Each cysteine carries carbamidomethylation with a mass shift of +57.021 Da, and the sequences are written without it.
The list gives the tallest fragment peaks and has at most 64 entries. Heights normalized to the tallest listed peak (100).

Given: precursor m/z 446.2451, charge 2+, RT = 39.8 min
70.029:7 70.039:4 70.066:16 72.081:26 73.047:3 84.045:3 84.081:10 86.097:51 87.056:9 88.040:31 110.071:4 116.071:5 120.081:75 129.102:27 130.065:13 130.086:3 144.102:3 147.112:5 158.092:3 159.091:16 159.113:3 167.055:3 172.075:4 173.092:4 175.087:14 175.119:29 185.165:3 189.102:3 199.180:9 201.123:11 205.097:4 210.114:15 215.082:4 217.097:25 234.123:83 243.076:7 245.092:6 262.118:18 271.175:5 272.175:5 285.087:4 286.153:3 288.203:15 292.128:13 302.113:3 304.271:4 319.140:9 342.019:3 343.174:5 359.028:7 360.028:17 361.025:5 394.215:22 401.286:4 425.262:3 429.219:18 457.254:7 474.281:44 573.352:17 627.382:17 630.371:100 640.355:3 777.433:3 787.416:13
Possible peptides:
1) NFGVWLR (0.99)
PTMs: none | Error: -0.7 ppm | Protein: 60S ribosomal protein L18a (TGGT1_262670, A0A125YSP4) | Location: 81-87 | Protein's organism: Toxoplasma gondii | Precursor neutral mass: 890.476 Da | Order not fixed by the main ion series: none
Fragment annotation: y1 = 175.119, y2 = 288.203, y3 = 474.281, y4 = 573.352, y5 = 630.371, y6 = 777.433, b2 = 262.118, b3 = 319.140, y1-17 = 158.092, y2-17 = 271.175, y3-17 = 457.254, b2-17 = 245.092, b3-17 = 302.113, a1 = 87.056, a2 = 234.123, int(FG) = 205.097, int(VW) = 286.153, int(GVW) = 343.174, imm(V) = 72.081, imm(L/I) = 86.097, imm(F) = 120.081, imm(W) = 159.091

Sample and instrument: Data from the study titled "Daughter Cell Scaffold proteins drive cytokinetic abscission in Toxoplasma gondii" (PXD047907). The sample was taken from Toxoplasma gondii GT1. Experimental condition: material: tachyzoites. The proteins had been digested by trypsin. What were the spectra measured on? Q Exactive.